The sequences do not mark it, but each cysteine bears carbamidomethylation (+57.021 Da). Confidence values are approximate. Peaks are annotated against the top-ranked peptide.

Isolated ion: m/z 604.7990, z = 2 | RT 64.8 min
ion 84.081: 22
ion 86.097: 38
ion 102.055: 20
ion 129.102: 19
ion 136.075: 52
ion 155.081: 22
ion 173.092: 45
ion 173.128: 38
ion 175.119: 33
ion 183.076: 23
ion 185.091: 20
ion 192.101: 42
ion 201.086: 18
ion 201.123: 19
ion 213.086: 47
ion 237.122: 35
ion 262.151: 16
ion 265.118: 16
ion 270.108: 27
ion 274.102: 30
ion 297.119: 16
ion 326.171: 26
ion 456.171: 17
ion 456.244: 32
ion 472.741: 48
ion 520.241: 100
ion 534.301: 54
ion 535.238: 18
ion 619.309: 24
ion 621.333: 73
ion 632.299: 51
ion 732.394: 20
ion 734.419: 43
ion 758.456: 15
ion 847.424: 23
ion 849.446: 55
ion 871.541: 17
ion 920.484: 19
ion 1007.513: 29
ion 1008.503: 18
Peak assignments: y4+ 520.24; y5+ +V 619.31; y6+ +I 732.39; y7+ +D 847.42; y8++ +P 472.74; b2+ +YT 265.12; y1-H2O+ 129.10; y4-CH4SO+ 456.24; a2+ 237.12; int(PDI) 326.17; imm K-NH3 84.08; imm L/I 86.10; imm E 102.06; imm Y 136.08
Suggested sequence: YTPDIVPM[+15.9949]EK (0.90)
Calculated monoisotopic mass: 1207.5795 Da
Mass error: +3.3 ppm
Explained intensity: 37%
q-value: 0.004
Taxon: Mus musculus
Precursor neutral mass: 1207.583 Da
Order taken from the database: Y1-T2, P7-K10
Further peaks fit a co-eluting peptide: EASADLSPYVR (2+), giving y1+ 175.12; b2+ 201.09; y4+ 534.30; y5+ 621.33; y6+ 734.42; y7+ 849.45; y8+ 920.48; y9+ 1007.51

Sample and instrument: Material from Mus musculus was analysed. Recorded for this sample: strain: Pkd1 flox/flox; Pax8rtTA; TetOCre; material: primary kidney cell culture; extract: anti-Anks3 immunoprecipitate, 75 kDa gel band. The digestion used trypsin. The mass spectrometer was Q Exactive Plus.